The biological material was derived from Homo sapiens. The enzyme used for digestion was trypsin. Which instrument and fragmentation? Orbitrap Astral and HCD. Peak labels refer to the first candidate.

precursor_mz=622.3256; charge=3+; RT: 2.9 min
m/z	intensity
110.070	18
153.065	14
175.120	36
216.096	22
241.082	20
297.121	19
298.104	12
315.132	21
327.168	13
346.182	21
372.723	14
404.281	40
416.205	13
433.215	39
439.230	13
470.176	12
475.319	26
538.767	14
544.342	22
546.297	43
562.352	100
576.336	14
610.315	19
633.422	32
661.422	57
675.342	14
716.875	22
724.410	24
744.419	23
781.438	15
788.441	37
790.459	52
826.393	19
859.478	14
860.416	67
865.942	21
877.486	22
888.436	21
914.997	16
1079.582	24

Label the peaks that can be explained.
562.352 b3, 860.416 y8, 661.422 b4, 790.459 b5, 546.297 y5, 404.281 b1, 433.215 y4, 175.120 y1, 633.422 a4, 475.319 b2, 877.486 b6, 216.096 internal-SQ, 544.342 b3-H2O, 346.182 y3, 675.342 y6, 859.478 b6-H2O

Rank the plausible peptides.
(tmtpro)-VASVESQGQEISGNR
P(correct): 99%

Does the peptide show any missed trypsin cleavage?
None were missed.

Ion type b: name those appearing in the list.
b1, b2, b3, b4, b5 and b6.

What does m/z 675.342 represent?
The signal at m/z 675.342 corresponds to y6, namely the last 6 residues (EISGNR), charge 1+.

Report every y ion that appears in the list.
y1, y3, y4, y5, y6 and y8.